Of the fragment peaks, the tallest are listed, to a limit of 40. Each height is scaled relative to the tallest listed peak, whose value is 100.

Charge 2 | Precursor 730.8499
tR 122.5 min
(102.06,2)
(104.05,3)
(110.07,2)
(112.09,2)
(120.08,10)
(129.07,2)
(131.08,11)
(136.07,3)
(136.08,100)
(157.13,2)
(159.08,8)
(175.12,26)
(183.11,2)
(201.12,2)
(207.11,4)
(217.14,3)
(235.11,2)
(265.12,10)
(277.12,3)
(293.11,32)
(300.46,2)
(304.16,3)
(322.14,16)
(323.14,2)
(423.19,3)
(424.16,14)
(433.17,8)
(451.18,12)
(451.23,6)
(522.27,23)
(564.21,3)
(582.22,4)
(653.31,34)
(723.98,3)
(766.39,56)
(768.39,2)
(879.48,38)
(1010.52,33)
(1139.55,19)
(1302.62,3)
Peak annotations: y1+ +R at 175.12, y2+ +E at 304.16, y3+ +F at 451.23, y4+ +A at 522.27, y5+ +M at 653.31, y6+ +L at 766.39, y7+ +I at 879.48, y8+ +M at 1010.52, y9+ +E at 1139.55, y10+ +Y at 1302.62, b2+ +SA at 159.08, b3+ +Y at 322.14, b4+ +E at 451.18, b5+ +M at 582.22, b4-H2O+ at 433.17, b5-H2O+ at 564.21, a2+ at 131.08, a4+ at 423.19, internal AY-CO at 207.11, internal AY at 235.11, internal YE-CO at 265.12, internal FE at 277.12, internal YE at 293.11, Imm-E at 102.06, Imm-M at 104.05, Imm-R-NH3 at 112.09, Imm-F at 120.08, Imm-Y at 136.08
Possible identities:
1. SAYEMILMAFER (firm, 99%)
PTMs: none | Formula: C65H101N15O19S2 | Calculated mass: 1459.6840 Da | Precursor error: +0.9 ppm | Bond coverage: 10 of 11 | Organism: Paracoccus denitrificans | Precursor neutral mass: 1459.685 Da | Residues whose order the peaks leave open: S1-A2

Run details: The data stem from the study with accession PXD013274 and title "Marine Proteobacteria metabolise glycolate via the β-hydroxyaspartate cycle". Source organism: Paracoccus denitrificans PD1222. Sample conditions: strain: PD1222; material: cells; time: mid-exponential phase; extract: SDS lysate, tryptic peptides (SP3). Protease for the digest: trypsin. Measurements were performed with Q Exactive as the instrument.